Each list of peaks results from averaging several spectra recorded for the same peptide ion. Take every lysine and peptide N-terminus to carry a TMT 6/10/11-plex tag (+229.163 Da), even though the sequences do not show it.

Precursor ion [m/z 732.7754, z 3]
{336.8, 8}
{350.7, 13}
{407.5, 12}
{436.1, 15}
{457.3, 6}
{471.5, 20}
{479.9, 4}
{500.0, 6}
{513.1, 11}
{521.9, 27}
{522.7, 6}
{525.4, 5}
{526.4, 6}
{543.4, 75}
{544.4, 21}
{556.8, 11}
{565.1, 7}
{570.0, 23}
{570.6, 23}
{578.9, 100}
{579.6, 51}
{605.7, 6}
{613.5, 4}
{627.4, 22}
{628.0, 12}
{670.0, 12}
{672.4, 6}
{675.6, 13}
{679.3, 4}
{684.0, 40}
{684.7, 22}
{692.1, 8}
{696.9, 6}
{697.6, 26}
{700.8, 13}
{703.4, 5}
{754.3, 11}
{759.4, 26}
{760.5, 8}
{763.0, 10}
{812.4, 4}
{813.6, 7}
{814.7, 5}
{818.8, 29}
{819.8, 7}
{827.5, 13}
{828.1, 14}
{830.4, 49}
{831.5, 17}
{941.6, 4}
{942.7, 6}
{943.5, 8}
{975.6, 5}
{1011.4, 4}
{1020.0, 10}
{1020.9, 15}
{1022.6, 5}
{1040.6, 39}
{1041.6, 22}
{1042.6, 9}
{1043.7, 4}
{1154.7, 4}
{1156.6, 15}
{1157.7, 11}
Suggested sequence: KIIGATNPLASEPGTIR (secure, 99%)
Modified residues: only the fixed ones; Explained intensity: 63%; Bonds covered: 10 of 16; Taxon: Zea mays; Order not fixed by the main ion series: K1-I3, P13-R17
Annotation:
336.8	y6 2+
407.5	b3 2+ or y8-NH3 2+
436.1	b4 2+
471.5	b5 2+
521.9	b6 2+
525.4	y5-H2O
526.4	y5-NH3
543.4	y5
544.4	y5 13C
578.9	b7 2+
627.4	b8 2+
672.4	y6
684.0	b9 2+
754.3	b11-H2O 2+
759.4	y7
760.5	y7 13C
763.0	b11 2+
812.4	y8-H2O
813.6	b3
818.8	b12-H2O 2+
827.5	b12 2+
830.4	y8
831.5	y8 13C
941.6	b5
943.5	y9
1022.6	y10-H2O
1040.6	y10
1041.6	y10 13C
1154.7	y11
1156.6	b7
1157.7	b7 13C

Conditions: Sample origin: Zea mays. Fragmentation method: CID. Fragment masses are of low resolution, good to about 0.5 m/z.